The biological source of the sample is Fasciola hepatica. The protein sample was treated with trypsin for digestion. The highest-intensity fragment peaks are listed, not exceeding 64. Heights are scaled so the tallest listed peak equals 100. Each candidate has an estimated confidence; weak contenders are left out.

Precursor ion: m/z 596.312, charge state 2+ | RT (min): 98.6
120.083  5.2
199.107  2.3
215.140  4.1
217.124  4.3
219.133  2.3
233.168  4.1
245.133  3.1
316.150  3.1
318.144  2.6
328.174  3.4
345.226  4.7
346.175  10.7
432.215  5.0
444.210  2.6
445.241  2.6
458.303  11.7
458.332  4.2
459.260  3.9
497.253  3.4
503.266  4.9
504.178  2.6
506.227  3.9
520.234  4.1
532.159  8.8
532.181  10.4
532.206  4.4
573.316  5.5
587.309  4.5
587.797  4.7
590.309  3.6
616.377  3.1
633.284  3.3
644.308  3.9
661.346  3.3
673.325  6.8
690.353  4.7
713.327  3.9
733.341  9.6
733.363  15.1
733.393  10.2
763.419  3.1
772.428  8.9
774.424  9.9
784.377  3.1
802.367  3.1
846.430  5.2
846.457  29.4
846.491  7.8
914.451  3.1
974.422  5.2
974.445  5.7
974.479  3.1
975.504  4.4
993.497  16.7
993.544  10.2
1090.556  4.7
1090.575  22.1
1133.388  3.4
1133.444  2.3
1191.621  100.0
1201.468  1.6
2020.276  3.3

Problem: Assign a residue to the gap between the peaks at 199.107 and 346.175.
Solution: The separation is 147.068, consistent with phenylalanine (F) at residue mass 147.068.

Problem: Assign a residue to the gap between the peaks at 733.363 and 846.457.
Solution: Gap 113.094: leucine or isoleucine (L/I), residue mass 113.084.

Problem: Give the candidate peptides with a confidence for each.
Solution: TPFIC[+57.0215]DIGIR, probability 99%

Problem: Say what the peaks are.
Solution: F immonium (120.08), b_2 (199.11), y_3 (345.23), b_3 (346.18), y_4 (458.30), b_4 (459.26), precursor-H2O 2+ (587.31), precursor-NH3 2+ (587.80), y_6 (733.36), y_7 (846.46), y_8-H2O (975.50), y_9 (1090.58), precursor (1191.62)

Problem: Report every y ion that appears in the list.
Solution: y3, y4, y6, y7 and y9.

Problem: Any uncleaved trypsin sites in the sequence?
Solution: Missed sites: 0.